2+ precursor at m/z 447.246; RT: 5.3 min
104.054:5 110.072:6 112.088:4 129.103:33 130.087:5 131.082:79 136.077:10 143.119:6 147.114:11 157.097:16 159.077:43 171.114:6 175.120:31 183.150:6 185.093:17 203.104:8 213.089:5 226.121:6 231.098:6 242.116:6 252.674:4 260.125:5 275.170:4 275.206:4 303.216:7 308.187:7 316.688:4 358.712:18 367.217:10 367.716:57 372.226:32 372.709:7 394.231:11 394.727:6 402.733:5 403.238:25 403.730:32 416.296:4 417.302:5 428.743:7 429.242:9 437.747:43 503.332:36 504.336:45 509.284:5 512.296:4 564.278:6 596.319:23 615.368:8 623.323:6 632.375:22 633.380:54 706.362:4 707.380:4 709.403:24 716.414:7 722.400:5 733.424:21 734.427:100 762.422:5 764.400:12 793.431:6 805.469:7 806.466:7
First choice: SPISHPQK
Probability: 99%
Theoretical neutral mass: 892.4767 Da
Intensity explained: 22%
Backbone bonds with an ion: 7 of 7
Source protein: Large ribosomal subunit protein uL30 (rpmD, A0A8S0W6U8)
Location: 10-17
Fragment matches: 129.10 [y(1)-H2O]; 403.73 [y(7)++]; 372.23 [y(3)]; 709.40 [y(6)]; 596.32 [y(5)]; 185.09 [b(2)]; 157.10 [a(2)]; 147.11 [y(1)]; 806.47 [y(7)]; 110.07 [imm H]; 394.73 [y(7)-H2O++]; 509.28 [y(4)]; 130.09 [y(1)-NH3]; 275.17 [y(2)]

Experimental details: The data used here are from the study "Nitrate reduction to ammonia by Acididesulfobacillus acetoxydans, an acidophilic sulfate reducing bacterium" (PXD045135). The sample derives from Acididesulfobacillus acetoxydans. The sample: strain: DSM 29876; material: cells; medium: anoxic basal medium with glycerol and yeast extract; time: mid-exponential phase; treatment: nitrate as electron acceptor (20 mM nitrate). Peptides were produced with trypsin as the protease. Instrument: Orbitrap Exploris 480 (fragmentation by HCD).